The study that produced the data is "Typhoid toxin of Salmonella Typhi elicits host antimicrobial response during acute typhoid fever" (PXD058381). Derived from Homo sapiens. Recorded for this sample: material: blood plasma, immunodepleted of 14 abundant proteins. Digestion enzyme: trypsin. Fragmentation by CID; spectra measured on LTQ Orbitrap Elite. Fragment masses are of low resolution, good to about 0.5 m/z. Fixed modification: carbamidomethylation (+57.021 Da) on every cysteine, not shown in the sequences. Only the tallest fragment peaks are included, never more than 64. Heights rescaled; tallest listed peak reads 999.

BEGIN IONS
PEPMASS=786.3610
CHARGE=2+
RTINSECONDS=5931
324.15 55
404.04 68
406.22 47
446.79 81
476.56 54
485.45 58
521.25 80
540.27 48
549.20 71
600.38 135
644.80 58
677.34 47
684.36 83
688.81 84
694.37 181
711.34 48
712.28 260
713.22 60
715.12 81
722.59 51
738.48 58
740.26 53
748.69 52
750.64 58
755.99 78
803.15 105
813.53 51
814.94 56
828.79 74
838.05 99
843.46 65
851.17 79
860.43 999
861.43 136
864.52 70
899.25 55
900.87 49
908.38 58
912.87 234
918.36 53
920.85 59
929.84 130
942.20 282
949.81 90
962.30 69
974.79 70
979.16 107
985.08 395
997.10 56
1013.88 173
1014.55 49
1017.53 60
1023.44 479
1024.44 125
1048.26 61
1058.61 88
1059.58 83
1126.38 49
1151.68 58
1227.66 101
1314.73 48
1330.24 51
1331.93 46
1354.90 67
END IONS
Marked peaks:
a5: 521.25
b5: 549.20
y5: 600.38
b6-H2O: 694.37
b6: 712.28
b6 isotope: 713.22
y7-NH3: 843.46
y7: 860.43
y7 isotope: 861.43
y8: 1023.44
y8 isotope: 1024.44
y10: 1227.66
y11: 1314.73
Peptide call: CPSGFYPYPVQTR - very strong
Modifications: only the fixed ones
Calculated mass: 1570.7238 Da
Error: -10.4 ppm
Bond coverage: 5 of 12
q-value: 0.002
Source protein: Complement factor B (CFB, P00751)
Residues: 62-74
Protein's organism: Homo sapiens
Measured neutral mass: 1570.707 Da
Residues the ladder does not order: C1-P2, G4-F5, P7-Y8, P9-R13